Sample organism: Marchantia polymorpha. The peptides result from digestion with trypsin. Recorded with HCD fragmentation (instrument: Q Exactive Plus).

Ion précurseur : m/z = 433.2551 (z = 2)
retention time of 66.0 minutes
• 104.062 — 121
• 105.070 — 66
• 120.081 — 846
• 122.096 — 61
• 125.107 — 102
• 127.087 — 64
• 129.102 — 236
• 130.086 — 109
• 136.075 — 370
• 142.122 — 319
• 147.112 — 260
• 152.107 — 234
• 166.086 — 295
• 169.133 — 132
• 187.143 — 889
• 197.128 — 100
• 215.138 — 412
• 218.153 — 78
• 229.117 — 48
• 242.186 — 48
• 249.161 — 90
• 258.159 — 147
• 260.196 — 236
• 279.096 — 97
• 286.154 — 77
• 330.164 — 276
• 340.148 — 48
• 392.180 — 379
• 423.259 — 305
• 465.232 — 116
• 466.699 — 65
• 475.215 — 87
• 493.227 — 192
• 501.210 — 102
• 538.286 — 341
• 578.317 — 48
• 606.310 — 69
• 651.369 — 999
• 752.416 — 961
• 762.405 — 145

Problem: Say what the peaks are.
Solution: 147.11 y1 | 260.20 y2 | 423.26 y3 | 538.29 y4 | 651.37 y5 | 752.42 y6 | 215.14 b2 | 606.31 b5 | 129.10 y1-H2O | 130.09 y1-NH3 | 242.19 y2-H2O | 197.13 b2-H2O | 187.14 a2 | 578.32 a5 | 229.12 internal-LD | 279.10 internal-DY | 330.16 internal-TLD | 392.18 internal-LDY | 493.23 internal-TLDY | 136.08 imm(Y)

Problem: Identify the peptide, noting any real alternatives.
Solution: LTLDYIK (firm, 99%)

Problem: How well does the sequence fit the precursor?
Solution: The error is 0.0 ppm relative to the theoretical m/z of 433.2551.

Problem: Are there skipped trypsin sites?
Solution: Missed cleavages: none.